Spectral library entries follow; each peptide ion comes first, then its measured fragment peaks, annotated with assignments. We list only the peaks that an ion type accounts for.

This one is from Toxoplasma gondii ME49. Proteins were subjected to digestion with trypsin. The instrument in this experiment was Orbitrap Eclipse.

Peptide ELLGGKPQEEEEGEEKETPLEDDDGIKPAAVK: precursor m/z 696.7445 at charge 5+
- 129.1018 <100> y(1)-H2O
- 130.0858 <16> y(1)-NH3
- 147.1122 <26> y(1)
- 215.1391 <98> a(2)
- 240.1326 <20> internal-PAA
- 243.1354 <26> b(2)
- 338.2095 <19> b(3)-H2O
- 339.2070 <14> b(7)-H2O++
- 392.2593 <32> y(8)++
- 449.7755 <16> y(9)++
- 485.3097 <51> y(5)
- 489.9299 <14> y(14)+++
- 507.2903 <13> y(10)++
- 613.4012 <18> y(6)
- 629.3234 <17> y(12)++
- 652.3426 <14> y(18)+++
- 734.3914 <67> y(14)++
- 742.2945 <13> internal-PQEEEE
- 783.5114 <15> y(8)
- 784.9091 <29> y(15)++
- 843.3923 <18> y(23)+++
- 886.4133 <20> y(24)+++
- 898.5333 <16> y(9)
- 913.4785 <16> y(17)++
- 961.4537 <49> y(26)+++
- 961.7885 <98> y(26)+++ M+1
- 1128.5968 <25> y(11)
- 1264.6007 <12> y(23)++
Confidence: 0.99

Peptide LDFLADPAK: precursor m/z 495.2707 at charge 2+
- 84.0805 <15> Imm-K-NH3
- 86.0961 <100> Imm-L/I
- 120.0806 <68> Imm-F
- 129.1018 <23> y(1)-H2O
- 130.0859 <15> y(1)-NH3
- 141.1021 <6> internal-PA-CO
- 147.1126 <28> y(1)
- 169.0969 <5> internal-PA
- 201.1232 <31> a(2)
- 218.1500 <11> y(2)
- 229.1184 <27> b(2)
- 233.1651 <13> internal-FL-CO
- 235.1079 <6> internal-DF-CO
- 261.1607 <8> internal-FL
- 263.1026 <8> internal-DF
- 315.2029 <96> y(3)
- 376.1875 <11> b(3)
- 430.2303 <9> y(4)
- 501.2672 <35> y(5)
- 614.3499 <30> y(6)
- 761.4194 <47> y(7)
- 876.4528 <32> y(8)
Confidence: 0.99

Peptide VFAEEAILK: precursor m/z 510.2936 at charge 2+
- 84.0441 <10> Imm-E-H2O
- 84.0804 <14> Imm-K-NH3
- 86.0960 <30> Imm-L/I
- 120.0804 <100> Imm-F
- 129.1017 <29> y(1)-H2O
- 130.0858 <8> y(1)-NH3
- 147.1123 <11> y(1)
- 191.1178 <5> internal-FA-CO
- 201.0872 <7> internal-AE
- 219.1132 <7> internal-FA
- 219.1490 <74> a(2)
- 247.1440 <23> b(2)
- 260.1969 <16> y(2)
- 330.1315 <12> internal-AEE
- 373.2817 <8> y(3)
- 401.1668 <24> internal-AEEA
- 444.3207 <7> y(4)
- 573.3591 <11> y(5)
- 702.4019 <17> y(6)
- 773.4408 <99> y(7)
- 920.5070 <39> y(8)
Confidence: 0.99

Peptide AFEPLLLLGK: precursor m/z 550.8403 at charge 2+
- 84.0442 <2> Imm-E-H2O
- 84.0806 <2> Imm-K-NH3
- 86.0963 <8> Imm-L/I
- 102.0548 <6> Imm-E
- 120.0807 <52> Imm-F
- 129.1020 <4> y(1)-H2O
- 130.0861 <1> y(1)-NH3
- 147.1127 <4> y(1)
- 183.1493 <6> internal-PL-CO
- 186.1237 <2> y(2)-H2O
- 187.1075 <1> y(2)-NH3
- 191.1179 <100> a(2)
- 199.1806 <3> internal-LL-CO
- 204.1343 <13> y(2)
- 211.1442 <8> internal-PL
- 219.1129 <55> b(2)
- 227.1757 <3> internal-LL
- 249.1238 <4> internal-FE-CO
- 277.1187 <7> internal-FE
- 317.2190 <18> y(3)
- 320.1608 <1> a(3)
- 322.1758 <1> internal-EPL-H2O
- 324.2286 <19> internal-PLL
- 340.1871 <1> internal-EPL
- 340.2603 <3> internal-LLL
- 348.1562 <4> b(3)
- 377.2660 <20> y(7)++
- 430.3030 <21> y(4)
- 437.3130 <21> internal-PLLL
- 453.2717 <3> internal-EPLL
- 543.3874 <16> y(5)
- 607.4182 <3> internal-PLLLLG
- 656.4705 <11> y(6)
- 753.5229 <99> y(7)
- 864.5539 <14> y(8)-H2O
- 882.5643 <29> y(8)
- 1029.6287 <1> y(9)
Confidence: 0.99

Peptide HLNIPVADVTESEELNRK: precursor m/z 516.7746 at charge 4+
- 110.0705 <13> Imm-H
- 129.1019 <6> y(1)-H2O
- 223.1556 <9> a(2)
- 251.1498 <14> b(2)
- 286.1416 <8> internal-VAD
- 288.1688 <9> b(5)++
- 347.1826 <23> b(3)-H2O
- 365.1935 <25> b(3)
- 417.2547 <11> y(3)
- 450.2826 <15> a(4)
- 478.2776 <100> b(4)
- 553.2773 <22> y(9)++
- 553.7813 <27> y(9)++ M+1
- 602.8116 <13> y(10)++
- 603.3145 <16> y(10)++ M+1
- 659.3807 <11> y(5)
- 674.3944 <9> b(6)
- 695.8463 <23> y(12)++
- 788.4260 <10> y(6)
- 875.4590 <26> y(7)
- 987.4760 <6> y(8)-NH3
- 1004.5020 <17> y(8)
- 1105.5494 <18> y(9)
- 1106.5521 <21> y(9) M+1
Confidence: 0.99